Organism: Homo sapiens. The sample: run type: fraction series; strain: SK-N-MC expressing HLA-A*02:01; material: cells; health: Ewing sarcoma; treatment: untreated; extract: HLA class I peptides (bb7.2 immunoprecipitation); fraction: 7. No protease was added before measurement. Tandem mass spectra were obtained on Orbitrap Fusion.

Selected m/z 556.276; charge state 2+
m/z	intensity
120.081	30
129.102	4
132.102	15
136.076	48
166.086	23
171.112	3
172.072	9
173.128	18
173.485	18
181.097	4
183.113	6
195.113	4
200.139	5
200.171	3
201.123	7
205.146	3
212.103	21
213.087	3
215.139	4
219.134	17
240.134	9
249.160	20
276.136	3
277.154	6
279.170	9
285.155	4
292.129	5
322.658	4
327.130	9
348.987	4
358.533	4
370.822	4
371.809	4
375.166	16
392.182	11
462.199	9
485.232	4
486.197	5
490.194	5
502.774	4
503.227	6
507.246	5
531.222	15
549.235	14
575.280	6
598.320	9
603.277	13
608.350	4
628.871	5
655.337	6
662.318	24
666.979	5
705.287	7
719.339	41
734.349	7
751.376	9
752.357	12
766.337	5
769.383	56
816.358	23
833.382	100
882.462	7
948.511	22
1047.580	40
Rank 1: KM(ox)DASLGNLF
Assignment confidence: almost certain, 99%
Elemental formula: C48H78N12O16S; Intensity explained: 46%; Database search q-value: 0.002; Taxon: Homo sapiens; Neutral mass: 1110.537 Da; Order not fixed by the main ion series: K1-M2, D3-A4
Peak labels: 166.086 is y1, 279.170 is y2, 276.136 is b2, 462.199 is b4, 549.235 is b5, 662.318 is b6, 719.339 is b7, 833.382 is b8, 485.232 is b5-CH4SO, 531.222 is b5-H2O, 598.320 is b6-CH4SO, 322.658 is b6-H2O²⁺, 655.337 is b7-CH4SO, 769.383 is b8-CH4SO, 816.358 is b8-NH3, 882.462 is b9-CH4SO, 285.155 is int LGN, 120.081 is immonium F